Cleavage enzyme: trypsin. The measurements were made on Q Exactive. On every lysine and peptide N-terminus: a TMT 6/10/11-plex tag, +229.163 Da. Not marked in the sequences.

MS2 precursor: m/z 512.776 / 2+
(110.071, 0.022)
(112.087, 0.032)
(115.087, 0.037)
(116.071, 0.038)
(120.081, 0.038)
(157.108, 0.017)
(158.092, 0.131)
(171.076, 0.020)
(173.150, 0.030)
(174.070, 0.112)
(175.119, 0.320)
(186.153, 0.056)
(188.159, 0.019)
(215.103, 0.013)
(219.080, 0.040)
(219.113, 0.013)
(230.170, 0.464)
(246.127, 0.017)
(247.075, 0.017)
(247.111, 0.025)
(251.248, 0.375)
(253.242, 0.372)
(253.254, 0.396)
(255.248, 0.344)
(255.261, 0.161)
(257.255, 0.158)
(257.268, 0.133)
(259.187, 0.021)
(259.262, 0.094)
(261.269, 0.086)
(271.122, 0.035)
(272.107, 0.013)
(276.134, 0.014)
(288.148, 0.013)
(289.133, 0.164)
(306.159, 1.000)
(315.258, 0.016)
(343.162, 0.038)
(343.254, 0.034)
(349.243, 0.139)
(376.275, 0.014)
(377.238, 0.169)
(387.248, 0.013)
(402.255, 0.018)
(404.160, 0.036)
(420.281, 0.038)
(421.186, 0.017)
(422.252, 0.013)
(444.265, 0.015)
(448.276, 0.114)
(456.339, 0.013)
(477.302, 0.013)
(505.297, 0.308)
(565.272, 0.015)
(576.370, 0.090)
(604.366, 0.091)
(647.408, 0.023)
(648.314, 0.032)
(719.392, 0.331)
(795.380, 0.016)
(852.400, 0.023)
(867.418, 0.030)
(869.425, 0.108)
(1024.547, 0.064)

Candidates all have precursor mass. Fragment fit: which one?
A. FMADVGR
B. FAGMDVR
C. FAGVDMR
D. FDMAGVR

FAGVDMR, candidate C. b and y ions matched to peaks: 3 for A, 5 for B, 9 for C and 3 for D.

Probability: 99%
Ions assigned:
ion	m/z
imm(R-NH3)	112.087
imm(F)	120.081
y1-H2O	157.108
y1-NH3	158.092
y1	175.119
int(VD)	215.103
int(DM-CO)	219.080
intact tag	230.170
int(DM)	247.075
y2-H2O	288.148
y2-NH3	289.133
y2	306.159
int(AGVD)	343.162
a1	349.243
b1	377.238
y3-NH3	404.160
a2	420.281
y3	421.186
b2	448.276
a3	477.302
b3	505.297
a4	576.370
b4	604.366
y6	648.314
b5	719.392
prec	1024.547